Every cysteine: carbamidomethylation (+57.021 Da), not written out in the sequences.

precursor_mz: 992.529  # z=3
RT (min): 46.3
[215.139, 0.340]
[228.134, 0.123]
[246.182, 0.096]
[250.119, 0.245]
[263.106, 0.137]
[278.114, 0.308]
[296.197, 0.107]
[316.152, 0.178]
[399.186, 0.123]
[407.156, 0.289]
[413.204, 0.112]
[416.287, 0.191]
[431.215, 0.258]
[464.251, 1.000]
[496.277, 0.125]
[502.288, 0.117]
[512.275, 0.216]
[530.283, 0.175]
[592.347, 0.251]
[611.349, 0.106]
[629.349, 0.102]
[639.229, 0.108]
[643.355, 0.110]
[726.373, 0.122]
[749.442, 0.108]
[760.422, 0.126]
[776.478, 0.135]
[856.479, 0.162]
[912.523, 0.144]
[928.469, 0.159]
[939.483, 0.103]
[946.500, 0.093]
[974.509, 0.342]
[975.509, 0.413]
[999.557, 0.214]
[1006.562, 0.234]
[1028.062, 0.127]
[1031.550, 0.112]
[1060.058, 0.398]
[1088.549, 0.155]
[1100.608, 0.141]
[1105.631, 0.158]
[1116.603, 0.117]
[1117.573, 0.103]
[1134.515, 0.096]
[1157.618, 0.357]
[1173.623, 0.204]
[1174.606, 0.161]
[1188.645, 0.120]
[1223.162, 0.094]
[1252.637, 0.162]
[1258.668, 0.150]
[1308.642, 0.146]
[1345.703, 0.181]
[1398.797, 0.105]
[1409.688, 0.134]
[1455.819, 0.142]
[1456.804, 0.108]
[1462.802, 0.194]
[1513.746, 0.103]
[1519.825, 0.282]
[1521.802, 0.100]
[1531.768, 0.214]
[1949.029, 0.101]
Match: TITDVVNIGIGGSDLGPLM[Oxidation]VTEALKPYGK picked at isotope +1
Match confidence: good
Competing matches: none close
Mods: oxidation on M19; Formula: C132H220N32O43S; Theoretical neutral mass: 2973.5733 Da; Bond coverage: 16 of 28; Measured neutral mass: 2974.565 Da (M+1 peak)
Peak labels:
464.251,y(4)
1060.058,y(21)++
215.139,b(2)
1519.825,y(14)
431.215,b(4)
592.347,y(5)
1006.562,y(9)
512.275,b(5)-H2O
999.557,y(20)-CH4SO++
1173.623,y(23)++
1462.802,y(13)
316.152,internal-TDV
530.283,b(5)
856.479,b(8)
1105.631,y(10)
1455.819,y(14)-CH4SO
776.478,y(7)
1028.062,y(21)-CH4SO++
760.422,y(14)++
228.134,internal-NI
726.373,b(7)-NH3
1116.603,y(22)++
502.288,a(5)
413.204,b(4)-H2O
1031.550,y(20)++
611.349,b(6)-H2O
1398.797,y(13)-CH4SO
629.349,b(6)
1949.029,y(19)
1223.162,y(24)++
946.500,y(18)++

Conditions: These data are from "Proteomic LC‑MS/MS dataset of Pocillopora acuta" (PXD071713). Sample species: Pocillopora acuta. Conditions of this sample: material: whole larvae (pool of 10); time: planula larva. Digestion: trypsin. Fragment spectra were generated by HCD and measured on Q Exactive HF.